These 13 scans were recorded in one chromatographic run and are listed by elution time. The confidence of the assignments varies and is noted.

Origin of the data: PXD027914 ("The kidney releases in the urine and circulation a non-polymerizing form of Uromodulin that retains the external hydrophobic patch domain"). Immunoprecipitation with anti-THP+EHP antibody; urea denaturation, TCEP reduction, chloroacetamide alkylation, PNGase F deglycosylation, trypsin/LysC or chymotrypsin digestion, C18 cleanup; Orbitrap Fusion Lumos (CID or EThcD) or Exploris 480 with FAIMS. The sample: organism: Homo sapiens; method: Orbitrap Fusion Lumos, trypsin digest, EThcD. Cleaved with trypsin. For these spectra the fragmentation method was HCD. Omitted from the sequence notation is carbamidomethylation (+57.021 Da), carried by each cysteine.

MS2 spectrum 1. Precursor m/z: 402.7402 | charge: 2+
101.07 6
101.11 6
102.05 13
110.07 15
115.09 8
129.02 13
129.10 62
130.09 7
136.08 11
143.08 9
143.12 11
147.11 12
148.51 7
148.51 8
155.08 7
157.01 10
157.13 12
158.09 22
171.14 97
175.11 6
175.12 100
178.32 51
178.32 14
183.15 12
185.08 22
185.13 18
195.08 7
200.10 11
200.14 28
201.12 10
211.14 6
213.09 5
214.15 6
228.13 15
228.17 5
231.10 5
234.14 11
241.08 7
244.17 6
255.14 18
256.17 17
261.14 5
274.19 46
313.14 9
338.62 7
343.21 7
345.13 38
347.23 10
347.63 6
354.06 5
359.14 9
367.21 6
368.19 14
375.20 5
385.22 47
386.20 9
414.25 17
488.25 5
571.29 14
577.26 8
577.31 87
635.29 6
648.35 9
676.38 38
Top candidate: KVYAAPR
ID confidence: 90%
Other contenders: -
Mods: none | Neutral mass: 803.466 Da
Peak labels: 101.11: a1, 136.08: Y immonium, 158.09: y1-NH3, 175.12: y1, 211.14: b2-NH3, 228.17: b2, 255.14: y2-NH3, 343.21: y3, 414.25: y4, 577.31: y5, 676.38: y6

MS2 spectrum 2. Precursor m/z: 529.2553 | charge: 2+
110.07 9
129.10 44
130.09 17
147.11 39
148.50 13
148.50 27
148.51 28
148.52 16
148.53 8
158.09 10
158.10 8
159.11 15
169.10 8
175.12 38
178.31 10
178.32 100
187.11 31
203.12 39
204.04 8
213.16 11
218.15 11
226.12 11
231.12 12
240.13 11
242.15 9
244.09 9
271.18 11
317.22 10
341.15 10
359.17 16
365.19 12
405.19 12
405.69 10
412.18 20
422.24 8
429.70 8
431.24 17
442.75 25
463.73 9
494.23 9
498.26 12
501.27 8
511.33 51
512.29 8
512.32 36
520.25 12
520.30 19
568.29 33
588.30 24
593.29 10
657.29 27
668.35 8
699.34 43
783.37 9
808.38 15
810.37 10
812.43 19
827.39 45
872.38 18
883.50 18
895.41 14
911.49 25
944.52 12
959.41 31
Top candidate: MVQMHANAR
ID confidence: 95%
Other contenders: -
Mods: none | Neutral mass: 1056.496 Da
Peak labels: 110.07: H immonium, 158.09: y1-NH3, 175.12: y1, 203.12: a2, 231.12: b2, 341.15: b6-NH3++, 359.17: b3, 405.69: y7-NH3++, 431.24: y4, 463.73: y8++, 520.25: prec-H2O++, 568.29: y5, 699.34: y6, 810.37: y7-NH3, 827.39: y7

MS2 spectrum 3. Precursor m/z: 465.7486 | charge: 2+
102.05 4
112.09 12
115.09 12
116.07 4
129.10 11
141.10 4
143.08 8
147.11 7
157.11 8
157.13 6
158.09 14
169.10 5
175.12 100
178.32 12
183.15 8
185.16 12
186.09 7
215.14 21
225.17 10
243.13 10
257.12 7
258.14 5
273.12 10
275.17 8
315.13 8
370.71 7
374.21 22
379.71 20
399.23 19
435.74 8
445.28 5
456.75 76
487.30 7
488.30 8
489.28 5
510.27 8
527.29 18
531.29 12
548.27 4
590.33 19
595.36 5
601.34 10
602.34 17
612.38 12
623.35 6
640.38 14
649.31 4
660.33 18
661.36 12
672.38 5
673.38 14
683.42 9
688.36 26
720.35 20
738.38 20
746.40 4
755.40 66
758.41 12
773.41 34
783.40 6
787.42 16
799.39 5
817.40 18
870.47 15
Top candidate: LEDQAVQK
ID confidence: 80%
Other contenders: another sequence or form [20%]
Neutral mass: 929.483 Da
Peak labels: 102.05: E immonium, 129.10: y1-H2O, 147.11: y1, 215.14: a2, 243.13: b2, 258.14: y2-NH3, 275.17: y2, 445.28: y4, 688.36: y6, 799.39: y7-H2O, 817.40: y7
Likely interfering peptide: RIEQLDR (2+), giving 175.12: y1, 399.23: b3, 527.29: b4, 531.29: y4, 640.38: b5, 660.33: y5, 755.40: b6, 773.41: y6

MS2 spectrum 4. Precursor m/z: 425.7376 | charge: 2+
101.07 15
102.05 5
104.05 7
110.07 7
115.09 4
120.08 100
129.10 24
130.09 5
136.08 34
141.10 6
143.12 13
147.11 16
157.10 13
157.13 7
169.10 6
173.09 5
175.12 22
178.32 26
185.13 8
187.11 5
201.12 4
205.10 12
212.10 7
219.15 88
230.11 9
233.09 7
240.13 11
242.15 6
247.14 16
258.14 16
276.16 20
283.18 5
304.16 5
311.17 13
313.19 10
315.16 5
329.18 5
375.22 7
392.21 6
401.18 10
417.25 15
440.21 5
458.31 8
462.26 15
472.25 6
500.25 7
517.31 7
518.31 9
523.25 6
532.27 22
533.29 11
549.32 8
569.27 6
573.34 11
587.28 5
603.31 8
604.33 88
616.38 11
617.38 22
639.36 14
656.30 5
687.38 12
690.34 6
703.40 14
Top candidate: FVAALDSK
ID confidence: 85%
Other contenders: another sequence or form [15%]
Mods: none | Neutral mass: 849.461 Da
Peak labels: 120.08: F immonium, 129.10: y1-H2O, 130.09: y1-NH3, 147.11: y1, 157.13: internal-AL-CO, 185.13: internal-AL, 219.15: a2, 242.15: internal-VAA, 247.14: b2, 258.14: y5-H2O++, 462.26: y4, 533.29: y5, 604.33: y6, 703.40: y7
Likely interfering peptide: DREVSSADLER (3+), giving 175.12: y1, 304.16: y2, 401.18: b3, 417.25: y3, 500.25: b4, 532.27: y4, 587.28: b5, 603.31: y5, 690.34: y6

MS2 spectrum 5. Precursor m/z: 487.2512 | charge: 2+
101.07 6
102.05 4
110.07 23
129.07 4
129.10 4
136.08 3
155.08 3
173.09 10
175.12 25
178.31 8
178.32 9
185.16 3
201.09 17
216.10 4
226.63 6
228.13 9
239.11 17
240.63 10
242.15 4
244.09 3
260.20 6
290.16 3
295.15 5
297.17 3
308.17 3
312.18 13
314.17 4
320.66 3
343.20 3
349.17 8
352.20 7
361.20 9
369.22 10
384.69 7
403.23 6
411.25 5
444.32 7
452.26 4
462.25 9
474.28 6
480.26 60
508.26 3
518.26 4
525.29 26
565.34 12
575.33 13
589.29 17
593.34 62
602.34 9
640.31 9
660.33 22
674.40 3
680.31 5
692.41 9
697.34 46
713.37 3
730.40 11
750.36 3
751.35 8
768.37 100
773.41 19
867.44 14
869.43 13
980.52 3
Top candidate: AELAADVER
ID confidence: 90%
Other contenders: -
Mods: none | Neutral mass: 972.488 Da
Peak labels: 102.05: E immonium, 173.09: a2, 175.12: y1, 201.09: b2, 295.15: y5++, 314.17: b3, 403.23: y3, 518.26: y4, 589.29: y5, 660.33: y6, 773.41: y7
Likely interfering peptide: HTLQLVAGDNVHR (3+), giving 239.11: b2, 312.18: y2, 352.20: b3, 411.25: y3, 480.26: b4, 525.29: y4, 593.34: b5, 640.31: y5, 692.41: b6, 697.34: y6, 768.37: y7, 867.44: y8, 980.52: y9

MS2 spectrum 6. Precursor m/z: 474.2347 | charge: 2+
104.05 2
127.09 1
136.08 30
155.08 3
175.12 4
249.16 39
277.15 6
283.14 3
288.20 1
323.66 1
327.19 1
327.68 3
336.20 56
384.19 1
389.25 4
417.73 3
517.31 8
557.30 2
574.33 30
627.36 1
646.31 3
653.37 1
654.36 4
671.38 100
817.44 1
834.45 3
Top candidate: GLMPDGTTR
ID confidence: 30%
Other contenders: another sequence or form [70%]
Neutral mass: 946.455 Da
Peak labels: 104.05: M immonium, 175.12: y1, 323.66: y6++, 646.31: y6
Likely interfering peptide: IYPGQTLR (2+), giving 277.15: b2, 288.20: y2, 389.25: y3, 517.31: y4, 574.33: y5, 671.38: y6, 834.45: y7

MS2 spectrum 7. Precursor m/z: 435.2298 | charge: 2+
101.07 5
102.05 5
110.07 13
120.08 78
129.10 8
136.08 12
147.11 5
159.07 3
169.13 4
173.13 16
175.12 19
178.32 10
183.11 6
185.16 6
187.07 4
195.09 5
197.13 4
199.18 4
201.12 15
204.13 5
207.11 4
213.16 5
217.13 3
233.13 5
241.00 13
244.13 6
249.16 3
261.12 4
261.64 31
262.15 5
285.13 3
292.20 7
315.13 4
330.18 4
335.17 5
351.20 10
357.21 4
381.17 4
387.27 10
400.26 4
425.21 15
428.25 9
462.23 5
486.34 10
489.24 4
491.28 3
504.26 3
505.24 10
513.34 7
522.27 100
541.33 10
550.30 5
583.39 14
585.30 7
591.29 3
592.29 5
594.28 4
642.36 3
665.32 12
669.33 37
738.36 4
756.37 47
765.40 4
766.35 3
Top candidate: LSFPYSR
ID confidence: 95%
Other contenders: -
Mods: none | Neutral mass: 868.445 Da
Peak labels: 120.08: F immonium, 136.08: Y immonium, 173.13: a2, 175.12: y1, 183.11: b2-H2O, 201.12: b2, 233.13: internal-PY-CO, 261.12: internal-PY, 261.64: y4++, 262.15: y2, 330.18: b3-H2O, 335.17: y5++, 425.21: y3, 504.26: y4-H2O, 505.24: y4-NH3, 522.27: y4, 669.33: y5, 738.36: y6-H2O, 756.37: y6

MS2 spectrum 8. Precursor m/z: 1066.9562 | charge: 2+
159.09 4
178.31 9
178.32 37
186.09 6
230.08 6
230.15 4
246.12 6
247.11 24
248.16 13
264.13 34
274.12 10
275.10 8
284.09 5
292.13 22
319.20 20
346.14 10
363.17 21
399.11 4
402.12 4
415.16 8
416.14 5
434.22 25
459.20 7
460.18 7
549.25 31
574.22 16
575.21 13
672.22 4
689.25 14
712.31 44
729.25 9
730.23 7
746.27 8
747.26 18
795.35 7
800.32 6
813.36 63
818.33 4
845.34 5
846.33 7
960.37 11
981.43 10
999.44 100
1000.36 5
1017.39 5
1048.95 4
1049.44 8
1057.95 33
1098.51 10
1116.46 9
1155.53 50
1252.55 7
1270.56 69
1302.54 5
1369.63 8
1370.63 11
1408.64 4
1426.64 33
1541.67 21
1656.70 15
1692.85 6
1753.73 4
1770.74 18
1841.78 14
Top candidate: unidentified
Neutral mass: 2131.898 Da

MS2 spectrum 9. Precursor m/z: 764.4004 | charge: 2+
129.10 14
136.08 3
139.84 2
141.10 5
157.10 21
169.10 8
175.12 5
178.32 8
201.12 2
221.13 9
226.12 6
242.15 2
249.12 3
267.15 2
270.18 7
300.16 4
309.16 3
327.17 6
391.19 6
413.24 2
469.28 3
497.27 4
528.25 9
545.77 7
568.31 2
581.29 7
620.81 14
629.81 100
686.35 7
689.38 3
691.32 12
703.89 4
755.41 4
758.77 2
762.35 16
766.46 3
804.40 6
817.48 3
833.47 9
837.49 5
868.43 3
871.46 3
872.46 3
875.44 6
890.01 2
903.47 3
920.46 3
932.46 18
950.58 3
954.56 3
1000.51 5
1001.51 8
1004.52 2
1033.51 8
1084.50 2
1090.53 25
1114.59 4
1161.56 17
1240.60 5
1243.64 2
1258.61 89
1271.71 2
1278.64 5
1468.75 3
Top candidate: no confident match
Neutral mass: 1526.786 Da
Seems to contain ions of: FFNSTTKPGAPAATVDMLAQAR (3+), giving 175.12: y1, 689.38: y6, 804.40: y7, 903.47: y8, 1004.52: y9, 1243.64: y12, 1468.75: y15

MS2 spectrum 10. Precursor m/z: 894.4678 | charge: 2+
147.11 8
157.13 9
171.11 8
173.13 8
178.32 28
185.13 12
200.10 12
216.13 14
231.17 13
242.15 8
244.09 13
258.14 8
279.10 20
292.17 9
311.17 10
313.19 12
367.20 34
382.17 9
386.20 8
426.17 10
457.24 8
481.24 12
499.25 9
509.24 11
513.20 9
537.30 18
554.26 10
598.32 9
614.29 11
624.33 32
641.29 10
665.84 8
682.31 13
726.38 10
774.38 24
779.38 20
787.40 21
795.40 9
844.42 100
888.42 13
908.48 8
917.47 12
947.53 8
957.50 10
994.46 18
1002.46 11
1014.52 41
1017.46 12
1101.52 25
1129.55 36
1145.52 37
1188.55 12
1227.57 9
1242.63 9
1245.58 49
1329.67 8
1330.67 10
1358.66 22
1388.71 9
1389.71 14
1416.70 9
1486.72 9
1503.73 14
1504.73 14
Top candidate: unidentified
Neutral mass: 1786.921 Da

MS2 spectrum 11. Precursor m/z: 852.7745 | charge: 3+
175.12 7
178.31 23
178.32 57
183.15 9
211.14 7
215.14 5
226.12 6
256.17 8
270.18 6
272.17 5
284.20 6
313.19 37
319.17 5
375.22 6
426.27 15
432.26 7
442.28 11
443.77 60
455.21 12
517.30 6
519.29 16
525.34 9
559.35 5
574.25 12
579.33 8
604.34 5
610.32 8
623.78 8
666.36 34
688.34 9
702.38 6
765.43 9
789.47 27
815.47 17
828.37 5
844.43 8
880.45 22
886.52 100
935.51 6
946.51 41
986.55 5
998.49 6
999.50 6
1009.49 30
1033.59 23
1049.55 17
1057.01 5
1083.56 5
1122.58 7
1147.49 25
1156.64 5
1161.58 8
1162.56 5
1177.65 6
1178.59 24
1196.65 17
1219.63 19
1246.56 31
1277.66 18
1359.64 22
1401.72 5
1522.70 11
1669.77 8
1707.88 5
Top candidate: LSMIHDMGFDVLYFPPIHPIGR with an M+1 precursor
ID confidence: 90%
Other contenders: -
Mods: none | Neutral mass: 2555.302 Da (M+1 peak)
Peak labels: 175.12: y1, 442.28: y4, 443.77: y8++, 517.30: y9++, 574.25: b10++, 579.33: y5, 623.78: b11++, 789.47: y7, 828.37: b7, 886.52: y8, 1033.59: y9, 1147.49: b10, 1196.65: y10, 1246.56: b11, 1359.64: b12, 1522.70: b13, 1669.77: b14

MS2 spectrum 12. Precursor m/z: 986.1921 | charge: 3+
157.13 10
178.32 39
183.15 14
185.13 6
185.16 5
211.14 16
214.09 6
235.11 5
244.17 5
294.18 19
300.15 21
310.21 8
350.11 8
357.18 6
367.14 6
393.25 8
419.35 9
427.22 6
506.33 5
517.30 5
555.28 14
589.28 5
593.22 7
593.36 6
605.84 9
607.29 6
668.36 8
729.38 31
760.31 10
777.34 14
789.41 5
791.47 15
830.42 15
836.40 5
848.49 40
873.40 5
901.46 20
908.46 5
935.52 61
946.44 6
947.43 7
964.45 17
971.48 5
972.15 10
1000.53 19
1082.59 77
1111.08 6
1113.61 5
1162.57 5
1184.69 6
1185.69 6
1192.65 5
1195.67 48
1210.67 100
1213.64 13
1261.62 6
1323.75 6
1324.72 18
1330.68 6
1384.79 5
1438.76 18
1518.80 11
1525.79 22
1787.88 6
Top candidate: none found
Neutral mass: 2955.554 Da
Seems to contain ions of: AIDFSNELFSGPTSLVFK (2+), giving 185.13: b2, 294.18: y2, 300.15: b3, 393.25: y3, 506.33: y4, 593.36: y5, 777.34: b7, 791.47: y7, 848.49: y8, 935.52: y9, 1082.59: y10, 1195.67: y11, 1324.72: y12, 1438.76: y13, 1525.79: y14, 1787.88: y16

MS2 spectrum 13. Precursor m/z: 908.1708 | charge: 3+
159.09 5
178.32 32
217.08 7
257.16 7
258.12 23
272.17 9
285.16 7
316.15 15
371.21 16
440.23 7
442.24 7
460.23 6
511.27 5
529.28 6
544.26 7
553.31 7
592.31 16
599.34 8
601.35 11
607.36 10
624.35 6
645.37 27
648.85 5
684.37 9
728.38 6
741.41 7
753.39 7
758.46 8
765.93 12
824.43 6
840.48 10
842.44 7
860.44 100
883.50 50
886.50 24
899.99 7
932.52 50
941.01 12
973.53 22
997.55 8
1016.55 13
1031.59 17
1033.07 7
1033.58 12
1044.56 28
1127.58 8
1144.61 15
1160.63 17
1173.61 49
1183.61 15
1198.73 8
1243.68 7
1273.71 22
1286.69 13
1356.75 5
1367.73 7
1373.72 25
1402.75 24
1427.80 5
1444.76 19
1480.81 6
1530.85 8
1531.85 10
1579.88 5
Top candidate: RYPLAPLQNEIALVQSNGIAQWLK
ID confidence: 90%
Other contenders: -
Mods: none | Neutral mass: 2721.491 Da
Peak labels: 159.09: W immonium, 601.35: b5, 645.37: y5, 758.46: y6, 1016.55: y9, 1127.58: y10-NH3, 1144.61: y10, 1243.68: y11, 1356.75: y12, 1427.80: y13
Likely interfering peptide: TDVLDLAIDPQGGDIAQLKLPLYPR (3+), giving 217.08: b2, 272.17: y2, 316.15: b3, 544.26: b5, 728.38: b7, 1198.73: y10